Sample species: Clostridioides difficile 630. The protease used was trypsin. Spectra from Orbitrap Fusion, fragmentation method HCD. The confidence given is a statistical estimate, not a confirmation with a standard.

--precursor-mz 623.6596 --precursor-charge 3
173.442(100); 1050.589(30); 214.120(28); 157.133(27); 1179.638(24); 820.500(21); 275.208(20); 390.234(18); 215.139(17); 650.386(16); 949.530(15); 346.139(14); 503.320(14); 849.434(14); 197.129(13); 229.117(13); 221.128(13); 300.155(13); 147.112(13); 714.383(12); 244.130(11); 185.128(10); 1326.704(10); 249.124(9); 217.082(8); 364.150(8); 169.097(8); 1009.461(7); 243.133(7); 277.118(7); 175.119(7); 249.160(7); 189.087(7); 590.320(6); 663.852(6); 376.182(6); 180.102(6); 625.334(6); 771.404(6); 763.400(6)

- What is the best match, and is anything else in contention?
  {"AAALDTFETEGLFLN[+0.9840]KK": "99%"}

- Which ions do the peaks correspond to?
  147.112 -> y1; 214.120 -> b3; 275.208 -> y2; 300.155 -> internal-ALD; 346.139 -> internal-DTF-H2O; 364.150 -> internal-DTF; 390.234 -> y3; 503.320 -> y4; 590.320 -> y10 2+; 650.386 -> y5; 663.852 -> y11 2+; 714.383 -> y12 2+; 820.500 -> y7; 949.530 -> y8; 1050.589 -> y9; 1179.638 -> y10; 1326.704 -> y11

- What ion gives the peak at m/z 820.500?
  The ion y7 gives the peak at m/z 820.500; it corresponds to the last 7 residues (GLFLNKK), charge 1+.

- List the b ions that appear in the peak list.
  b3.